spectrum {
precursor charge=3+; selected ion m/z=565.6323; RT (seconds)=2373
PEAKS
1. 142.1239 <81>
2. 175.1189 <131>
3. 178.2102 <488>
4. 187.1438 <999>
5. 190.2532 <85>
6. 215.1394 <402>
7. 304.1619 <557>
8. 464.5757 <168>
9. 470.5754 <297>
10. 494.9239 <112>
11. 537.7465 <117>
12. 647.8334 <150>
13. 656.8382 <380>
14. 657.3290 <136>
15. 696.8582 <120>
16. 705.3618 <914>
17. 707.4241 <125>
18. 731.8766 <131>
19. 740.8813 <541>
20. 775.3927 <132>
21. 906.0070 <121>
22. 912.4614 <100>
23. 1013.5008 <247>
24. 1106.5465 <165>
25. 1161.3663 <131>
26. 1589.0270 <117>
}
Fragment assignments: 175.1189 -> y1 +R, 304.1619 -> y2 +E, 775.3927 -> y7, 912.4614 -> y8 +H, 1013.5008 -> y9 +T, 656.8382 -> y11 2+ +GK(gg), 705.3618 -> y12 2+ +P, 470.5754 -> y12 3+, 740.8813 -> y13 2+ +A, 215.1394 -> b2 +TI, 657.3290 -> y6-NH3, 647.8334 -> y11-H2O 2+, 731.8766 -> y13-H2O 2+, 187.1438 -> a2
First choice: TIAPGK(gg)THTAAIDER (prob. 99%)
Mods: a diglycine remnant of ubiquitin on K6
Formula: C71H119N23O25
Monoisotopic mass: 1693.8747 Da
Precursor mass error: +0.2 ppm
Intensity explained: 74%
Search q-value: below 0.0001
Observed mass: 1693.875 Da

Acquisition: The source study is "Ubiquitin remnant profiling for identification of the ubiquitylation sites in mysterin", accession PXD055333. Organism: Homo sapiens. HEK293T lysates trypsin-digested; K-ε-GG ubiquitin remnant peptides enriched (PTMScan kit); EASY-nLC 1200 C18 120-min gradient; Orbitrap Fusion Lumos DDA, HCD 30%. Recorded for this sample: strain: HEK293T; material: cells; genotype: mysterin RING finger mutant (H4014N) overexpression; extract: K-ε-GG ubiquitin remnant peptide enrichment. Proteolysis: trypsin. The spectra come from Orbitrap Fusion Lumos, and fragmentation was by HCD.